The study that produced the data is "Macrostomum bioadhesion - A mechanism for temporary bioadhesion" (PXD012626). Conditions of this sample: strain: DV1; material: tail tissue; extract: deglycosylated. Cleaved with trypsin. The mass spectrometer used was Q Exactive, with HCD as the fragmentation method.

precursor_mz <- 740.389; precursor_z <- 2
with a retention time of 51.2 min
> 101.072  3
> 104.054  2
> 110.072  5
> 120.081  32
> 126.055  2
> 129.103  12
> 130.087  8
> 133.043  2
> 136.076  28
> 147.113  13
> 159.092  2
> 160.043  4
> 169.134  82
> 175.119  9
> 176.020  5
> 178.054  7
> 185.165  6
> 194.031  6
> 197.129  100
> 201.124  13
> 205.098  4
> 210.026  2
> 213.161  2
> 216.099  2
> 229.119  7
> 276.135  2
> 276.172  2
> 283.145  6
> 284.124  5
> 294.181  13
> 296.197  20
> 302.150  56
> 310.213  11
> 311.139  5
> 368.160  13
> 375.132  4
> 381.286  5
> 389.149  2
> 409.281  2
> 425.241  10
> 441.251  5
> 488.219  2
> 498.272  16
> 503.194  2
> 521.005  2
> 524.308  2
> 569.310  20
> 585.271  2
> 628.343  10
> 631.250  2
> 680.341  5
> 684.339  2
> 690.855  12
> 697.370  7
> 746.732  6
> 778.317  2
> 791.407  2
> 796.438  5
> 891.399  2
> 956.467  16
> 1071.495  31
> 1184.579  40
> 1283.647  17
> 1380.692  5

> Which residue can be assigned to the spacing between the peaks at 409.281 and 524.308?
The residue matching the gap of 115.027 is aspartate (D), residue mass 115.027.

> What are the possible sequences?
VPVIDC(cam)VQAGFFK - 99%

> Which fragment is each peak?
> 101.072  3 imm Q
> 104.054  2 unknown
> 110.072  5 unknown
> 120.081  32 imm F
> 126.055  2 unknown
> 129.103  12 y1-H2O+
> 130.087  8 y1-NH3+
> 133.043  2 imm C(cam)
> 136.076  28 unknown
> 147.113  13 y1+
> 159.092  2 unknown
> 160.043  4 unknown
> 169.134  82 a2+
> 175.119  9 unknown
> 176.020  5 unknown
> 178.054  7 unknown
> 185.165  6 VI-CO internal
> 194.031  6 unknown
> 197.129  100 b2+
> 201.124  13 ID-CO internal
> 205.098  4 GF internal
> 210.026  2 unknown
> 213.161  2 VI internal
> 216.099  2 unknown
> 229.119  7 ID internal
> 276.135  2 AGF internal
> 276.172  2 y2-H2O+
> 283.145  6 unknown
> 284.124  5 unknown
> 294.181  13 y2+
> 296.197  20 b3+
> 302.150  56 unknown
> 310.213  11 PVI internal
> 311.139  5 unknown
> 368.160  13 unknown
> 375.132  4 DC(cam)V internal
> 381.286  5 a4+
> 389.149  2 IDC(cam) internal
> 409.281  2 b4+
> 425.241  10 PVID internal
> 441.251  5 y3+
> 488.219  2 VIDC(cam) internal
> 498.272  16 y4+
> 503.194  2 DC(cam)VQ internal
> 521.005  2 unknown
> 524.308  2 b5+
> 569.310  20 y5+
> 585.271  2 PVIDC(cam) internal
> 628.343  10 unknown
> 631.250  2 unknown
> 680.341  5 y6-NH3+
> 684.339  2 b6+
> 690.855  12 y12++
> 697.370  7 y6+
> 746.732  6 unknown
> 778.317  2 unknown
> 791.407  2 unknown
> 796.438  5 y7+
> 891.399  2 unknown
> 956.467  16 y8+
> 1071.495  31 y9+
> 1184.579  40 y10+
> 1283.647  17 y11+
> 1380.692  5 y12+

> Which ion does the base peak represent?
The annotation at m/z 197.129 is b2+, which stands for the first 2 residues (VP), charge 1+.

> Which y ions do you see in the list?
y1, y2, y3, y4, y5, y6, y7, y8, y9, y10, y11 and y12.

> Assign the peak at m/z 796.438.
The ion y7+ gives the peak at m/z 796.438; it corresponds to the last 7 residues (VQAGFFK), charge 1+.

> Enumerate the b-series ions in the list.
b2, b3, b4, b5 and b6.